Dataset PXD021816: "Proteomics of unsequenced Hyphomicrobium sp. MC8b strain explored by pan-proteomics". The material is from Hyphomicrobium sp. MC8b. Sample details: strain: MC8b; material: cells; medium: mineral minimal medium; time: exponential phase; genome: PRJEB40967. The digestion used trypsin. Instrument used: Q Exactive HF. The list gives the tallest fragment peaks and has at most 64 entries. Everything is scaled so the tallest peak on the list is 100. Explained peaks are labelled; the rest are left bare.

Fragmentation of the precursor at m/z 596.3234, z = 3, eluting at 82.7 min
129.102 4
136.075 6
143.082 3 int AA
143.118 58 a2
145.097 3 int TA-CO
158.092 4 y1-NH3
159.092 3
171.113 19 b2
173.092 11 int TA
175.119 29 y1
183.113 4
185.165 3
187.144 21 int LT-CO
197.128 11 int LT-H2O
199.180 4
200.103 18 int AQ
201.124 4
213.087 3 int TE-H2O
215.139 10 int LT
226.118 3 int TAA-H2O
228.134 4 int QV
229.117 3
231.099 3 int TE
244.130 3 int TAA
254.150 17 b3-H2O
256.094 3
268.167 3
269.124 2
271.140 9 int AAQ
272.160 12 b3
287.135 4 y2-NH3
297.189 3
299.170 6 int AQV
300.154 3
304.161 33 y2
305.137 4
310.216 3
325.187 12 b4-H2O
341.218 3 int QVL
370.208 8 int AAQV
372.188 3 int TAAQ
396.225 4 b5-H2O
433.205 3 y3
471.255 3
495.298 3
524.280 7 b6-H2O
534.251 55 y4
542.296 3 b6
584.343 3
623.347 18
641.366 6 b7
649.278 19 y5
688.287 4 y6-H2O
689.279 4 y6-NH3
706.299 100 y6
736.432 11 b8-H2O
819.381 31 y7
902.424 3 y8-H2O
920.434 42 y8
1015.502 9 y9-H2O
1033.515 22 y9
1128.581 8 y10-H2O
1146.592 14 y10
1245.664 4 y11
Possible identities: {"GLTAAQVLLTLGDTEER": "99%"}
PTMs: none
Elemental formula: C76H131N21O28
Error: +0.6 ppm
Backbone bonds with an ion: 13 of 16
Observed mass: 1785.948 Da